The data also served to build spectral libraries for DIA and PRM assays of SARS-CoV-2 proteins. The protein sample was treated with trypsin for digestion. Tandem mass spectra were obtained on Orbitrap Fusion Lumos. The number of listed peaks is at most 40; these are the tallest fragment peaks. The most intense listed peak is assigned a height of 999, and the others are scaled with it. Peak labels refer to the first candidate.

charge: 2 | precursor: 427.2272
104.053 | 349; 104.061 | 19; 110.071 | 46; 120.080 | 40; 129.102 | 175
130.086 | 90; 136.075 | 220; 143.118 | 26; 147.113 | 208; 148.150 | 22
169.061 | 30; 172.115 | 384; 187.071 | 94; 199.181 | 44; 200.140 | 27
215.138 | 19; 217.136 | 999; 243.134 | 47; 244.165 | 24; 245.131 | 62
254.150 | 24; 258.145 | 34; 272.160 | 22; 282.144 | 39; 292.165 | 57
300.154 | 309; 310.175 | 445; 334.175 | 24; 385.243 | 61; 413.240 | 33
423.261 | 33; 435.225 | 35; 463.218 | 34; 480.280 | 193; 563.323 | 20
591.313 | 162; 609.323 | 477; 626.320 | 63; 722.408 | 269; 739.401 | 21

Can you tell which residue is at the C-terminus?
Lysine, i.e. K.

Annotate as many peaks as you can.
mz,ion
147.11,y1 +K
310.18,y2 +Y
423.26,y3 +L
480.28,y4 +G
609.32,y5 +E
722.41,y6 +I
245.13,b2 +MI
129.10,y1-H2O
130.09,y1-NH3
292.17,y2-H2O
591.31,y5-H2O
217.14,a2
169.06,int. EG-H2O
187.07,int. EG
215.14,int. IE-CO
243.13,int. IE
282.14,int. IEG-H2O
300.15,int. IEG
334.18,int. GLY
413.24,int. IEGL
463.22,int. EGLY
104.05,imm M
136.08,imm Y

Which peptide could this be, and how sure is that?
* MIEGLYK (prob. 99%)